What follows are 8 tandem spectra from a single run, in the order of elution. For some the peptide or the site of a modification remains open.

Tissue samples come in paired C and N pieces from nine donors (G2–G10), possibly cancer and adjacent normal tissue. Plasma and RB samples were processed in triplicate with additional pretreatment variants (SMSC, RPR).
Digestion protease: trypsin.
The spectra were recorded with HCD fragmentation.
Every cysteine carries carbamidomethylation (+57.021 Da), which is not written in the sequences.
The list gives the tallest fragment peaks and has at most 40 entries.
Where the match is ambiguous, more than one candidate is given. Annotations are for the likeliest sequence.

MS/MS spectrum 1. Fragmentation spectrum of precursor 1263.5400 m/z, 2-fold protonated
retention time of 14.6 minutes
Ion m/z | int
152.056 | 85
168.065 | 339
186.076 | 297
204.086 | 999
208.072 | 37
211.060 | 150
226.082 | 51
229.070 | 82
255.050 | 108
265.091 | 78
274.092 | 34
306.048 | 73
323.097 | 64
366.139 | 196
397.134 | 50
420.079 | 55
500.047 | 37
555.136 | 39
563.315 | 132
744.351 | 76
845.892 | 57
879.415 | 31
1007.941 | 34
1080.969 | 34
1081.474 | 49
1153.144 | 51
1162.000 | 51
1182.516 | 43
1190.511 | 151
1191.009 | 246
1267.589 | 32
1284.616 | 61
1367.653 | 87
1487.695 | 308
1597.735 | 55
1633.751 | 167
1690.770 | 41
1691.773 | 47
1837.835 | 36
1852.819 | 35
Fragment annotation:
ion	m/z
y5	563.315
y8	879.415
HexNAc-2H2O oxonium	168.065
HexNAc-H2O oxonium	186.076
HexNAc oxonium	204.086
HexHexNAc oxonium	366.139
Y1++	744.351
Y2++	845.892
Y4++	1007.941
Y0	1284.616
Y1	1487.695
Y1+Fuc	1633.751
Y2	1690.770
Y3	1852.819
Y2 13C	1691.773
Hits:
  YKN[+1241.4545]NSDISSTR 90%
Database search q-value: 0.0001

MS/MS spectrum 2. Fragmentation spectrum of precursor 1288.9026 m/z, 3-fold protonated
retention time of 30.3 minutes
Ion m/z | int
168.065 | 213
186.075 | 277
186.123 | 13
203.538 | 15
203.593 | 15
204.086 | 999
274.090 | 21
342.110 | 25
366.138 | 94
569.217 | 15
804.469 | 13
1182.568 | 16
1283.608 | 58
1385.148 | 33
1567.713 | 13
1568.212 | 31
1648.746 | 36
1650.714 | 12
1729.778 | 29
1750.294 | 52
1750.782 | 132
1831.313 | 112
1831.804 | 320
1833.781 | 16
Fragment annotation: nothing assigned
Hits: unknown

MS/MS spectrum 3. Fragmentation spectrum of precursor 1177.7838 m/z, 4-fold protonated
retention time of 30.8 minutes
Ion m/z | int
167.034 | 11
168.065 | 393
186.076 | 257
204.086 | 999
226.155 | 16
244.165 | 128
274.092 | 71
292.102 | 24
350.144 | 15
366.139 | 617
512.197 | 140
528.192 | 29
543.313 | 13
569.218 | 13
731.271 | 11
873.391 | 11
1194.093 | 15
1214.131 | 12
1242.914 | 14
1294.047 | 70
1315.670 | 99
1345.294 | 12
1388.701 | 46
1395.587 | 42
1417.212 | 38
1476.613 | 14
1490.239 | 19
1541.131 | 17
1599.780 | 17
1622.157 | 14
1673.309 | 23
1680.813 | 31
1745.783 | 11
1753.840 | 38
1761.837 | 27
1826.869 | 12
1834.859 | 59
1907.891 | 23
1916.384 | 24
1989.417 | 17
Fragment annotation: nothing assigned
Hits: not identified

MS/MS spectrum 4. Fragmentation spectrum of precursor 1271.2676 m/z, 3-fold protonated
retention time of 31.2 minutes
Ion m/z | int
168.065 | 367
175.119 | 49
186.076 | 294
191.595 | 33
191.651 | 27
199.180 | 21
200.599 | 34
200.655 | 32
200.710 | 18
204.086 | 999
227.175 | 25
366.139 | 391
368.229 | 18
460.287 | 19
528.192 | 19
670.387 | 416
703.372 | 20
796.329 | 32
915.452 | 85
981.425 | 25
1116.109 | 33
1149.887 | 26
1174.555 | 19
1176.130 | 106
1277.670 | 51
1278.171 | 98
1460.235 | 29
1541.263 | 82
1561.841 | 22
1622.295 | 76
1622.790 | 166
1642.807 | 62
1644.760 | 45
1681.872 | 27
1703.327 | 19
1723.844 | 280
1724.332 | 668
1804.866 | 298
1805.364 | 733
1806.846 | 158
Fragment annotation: nothing assigned
Hits: not identified

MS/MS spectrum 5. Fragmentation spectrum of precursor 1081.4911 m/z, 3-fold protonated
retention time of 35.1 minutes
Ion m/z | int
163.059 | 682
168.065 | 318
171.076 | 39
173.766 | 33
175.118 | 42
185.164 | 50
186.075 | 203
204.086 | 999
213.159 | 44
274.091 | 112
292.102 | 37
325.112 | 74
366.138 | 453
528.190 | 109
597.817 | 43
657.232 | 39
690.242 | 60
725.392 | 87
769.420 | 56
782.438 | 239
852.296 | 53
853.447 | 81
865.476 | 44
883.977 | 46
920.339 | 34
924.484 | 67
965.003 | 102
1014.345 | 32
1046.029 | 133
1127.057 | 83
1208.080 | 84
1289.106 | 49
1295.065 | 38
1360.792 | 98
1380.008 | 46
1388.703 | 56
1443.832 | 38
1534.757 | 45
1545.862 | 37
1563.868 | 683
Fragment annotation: nothing assigned
Hits: not identified

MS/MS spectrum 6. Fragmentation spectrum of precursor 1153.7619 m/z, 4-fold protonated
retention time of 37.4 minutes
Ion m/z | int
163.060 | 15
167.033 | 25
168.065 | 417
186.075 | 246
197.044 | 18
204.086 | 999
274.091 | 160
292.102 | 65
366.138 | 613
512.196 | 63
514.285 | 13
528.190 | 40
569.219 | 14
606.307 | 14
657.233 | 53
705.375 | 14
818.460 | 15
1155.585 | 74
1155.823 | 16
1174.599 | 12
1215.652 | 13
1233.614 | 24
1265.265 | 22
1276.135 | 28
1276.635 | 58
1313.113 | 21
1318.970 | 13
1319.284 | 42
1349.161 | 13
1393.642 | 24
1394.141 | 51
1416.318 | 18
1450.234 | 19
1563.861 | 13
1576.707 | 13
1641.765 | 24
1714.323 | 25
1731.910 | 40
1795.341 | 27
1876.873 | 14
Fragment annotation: nothing assigned
Hits: none found

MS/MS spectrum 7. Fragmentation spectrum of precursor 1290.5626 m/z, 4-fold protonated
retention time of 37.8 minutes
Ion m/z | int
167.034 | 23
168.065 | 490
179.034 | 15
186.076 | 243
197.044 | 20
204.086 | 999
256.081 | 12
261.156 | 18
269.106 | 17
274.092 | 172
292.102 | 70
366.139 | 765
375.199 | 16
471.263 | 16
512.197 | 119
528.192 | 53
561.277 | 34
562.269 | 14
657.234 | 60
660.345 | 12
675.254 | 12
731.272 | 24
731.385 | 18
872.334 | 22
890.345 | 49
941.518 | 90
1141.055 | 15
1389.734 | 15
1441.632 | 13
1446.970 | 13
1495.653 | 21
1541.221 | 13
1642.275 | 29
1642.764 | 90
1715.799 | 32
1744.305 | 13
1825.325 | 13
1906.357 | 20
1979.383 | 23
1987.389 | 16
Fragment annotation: nothing assigned
Hits: not identified

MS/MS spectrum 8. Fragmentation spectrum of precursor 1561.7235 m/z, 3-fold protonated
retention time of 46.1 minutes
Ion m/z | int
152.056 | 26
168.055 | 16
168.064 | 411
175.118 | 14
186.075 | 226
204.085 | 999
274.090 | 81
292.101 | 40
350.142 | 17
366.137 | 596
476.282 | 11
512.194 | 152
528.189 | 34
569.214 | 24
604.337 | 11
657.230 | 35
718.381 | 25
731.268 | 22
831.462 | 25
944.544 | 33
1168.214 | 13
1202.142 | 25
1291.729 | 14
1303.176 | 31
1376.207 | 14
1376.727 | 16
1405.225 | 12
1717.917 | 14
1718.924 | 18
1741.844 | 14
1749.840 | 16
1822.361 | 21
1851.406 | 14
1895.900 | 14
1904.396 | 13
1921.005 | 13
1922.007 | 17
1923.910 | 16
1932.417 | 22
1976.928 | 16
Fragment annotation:
ion	m/z
y1	175.118
y4	476.282
y5	604.337
y6	718.381
y7	831.462
y8	944.544
y11	1291.729
y16	1717.917
HexNAc-2H2O oxonium	168.064
HexNAc-H2O oxonium	186.075
HexNAc oxonium	204.085
HexHexNAc oxonium	366.137
HexHexNAcFuc oxonium	512.194
Hex2HexNAc oxonium	528.189
Y1++	1303.176
Y1+Fuc++	1376.207
y16 13C	1718.924
Hits:
  LSLLEEPGNGTFTVILNQLTSR plus an N-glycan near 2280 Da; its composition is open, taking the precursor as the M+1 isotope peak 90%